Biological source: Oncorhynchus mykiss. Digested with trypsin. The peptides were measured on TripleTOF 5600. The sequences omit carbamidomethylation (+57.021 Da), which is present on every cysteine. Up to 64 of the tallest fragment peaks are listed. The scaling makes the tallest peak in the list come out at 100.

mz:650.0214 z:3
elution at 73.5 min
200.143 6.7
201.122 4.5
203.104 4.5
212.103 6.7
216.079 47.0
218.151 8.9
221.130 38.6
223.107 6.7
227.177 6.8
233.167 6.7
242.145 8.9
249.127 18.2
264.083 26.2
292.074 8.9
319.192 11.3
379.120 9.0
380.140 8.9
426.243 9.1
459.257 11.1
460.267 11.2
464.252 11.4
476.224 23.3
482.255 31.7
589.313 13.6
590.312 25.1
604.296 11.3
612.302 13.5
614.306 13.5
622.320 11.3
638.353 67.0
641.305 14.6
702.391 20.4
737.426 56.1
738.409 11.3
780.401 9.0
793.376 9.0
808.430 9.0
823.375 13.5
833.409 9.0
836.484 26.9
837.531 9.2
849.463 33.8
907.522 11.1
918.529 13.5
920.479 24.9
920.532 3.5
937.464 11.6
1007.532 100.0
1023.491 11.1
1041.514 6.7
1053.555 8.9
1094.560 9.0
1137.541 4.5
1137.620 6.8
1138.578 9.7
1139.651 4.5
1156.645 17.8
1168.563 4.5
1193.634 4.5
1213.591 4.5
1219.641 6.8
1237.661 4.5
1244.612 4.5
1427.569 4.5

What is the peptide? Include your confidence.
TFSYLVTGATAVVGVYTAK
Estimated confidence: 99%
Competing matches: -

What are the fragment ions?
y6: 638.353
y7: 737.426
a2: 221.130
y4: 482.255
y8: 836.484
b2: 249.127
b5: 612.302
y4-H2O: 464.252
y3: 319.192
y9: 907.522
b11-H2O: 1094.560
y2: 218.151
b10: 1041.514
y2-NH3: 201.122
b12-H2O: 1193.634
y13: 1237.661